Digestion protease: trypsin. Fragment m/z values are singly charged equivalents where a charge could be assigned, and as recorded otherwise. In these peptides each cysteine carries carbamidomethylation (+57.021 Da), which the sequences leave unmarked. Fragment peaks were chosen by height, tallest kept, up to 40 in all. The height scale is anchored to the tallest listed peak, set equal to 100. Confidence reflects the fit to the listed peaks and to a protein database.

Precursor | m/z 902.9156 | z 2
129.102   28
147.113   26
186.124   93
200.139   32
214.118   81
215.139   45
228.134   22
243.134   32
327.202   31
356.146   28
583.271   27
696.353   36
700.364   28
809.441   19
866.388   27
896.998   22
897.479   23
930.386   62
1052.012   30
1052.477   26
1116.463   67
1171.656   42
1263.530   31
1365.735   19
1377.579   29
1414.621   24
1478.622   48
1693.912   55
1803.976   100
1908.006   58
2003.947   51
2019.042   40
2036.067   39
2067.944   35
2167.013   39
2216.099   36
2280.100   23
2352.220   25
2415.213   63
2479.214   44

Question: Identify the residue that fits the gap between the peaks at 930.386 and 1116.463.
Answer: Here the gap is 186.077, a match for tryptophan (W) with its residue mass of 186.079.

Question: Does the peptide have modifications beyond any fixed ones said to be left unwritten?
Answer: Yes. Mods: oxidation on M9.

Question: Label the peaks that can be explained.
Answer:
  147.113 y1
  930.386 y8
  1116.463 y9
  1263.530 y10
  1377.579 y11
  1478.622 y12
  214.118 b2
  327.202 b3
  129.102 y1-H2O
  866.388 y8-CH4SO
  1414.621 y12-CH4SO
  186.124 a2

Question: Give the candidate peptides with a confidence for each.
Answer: NVLTNFWGM(+15.99)DFTTDK
Probability correct: 99%

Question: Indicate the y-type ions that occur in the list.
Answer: y1, y8, y9, y10, y11 and y12.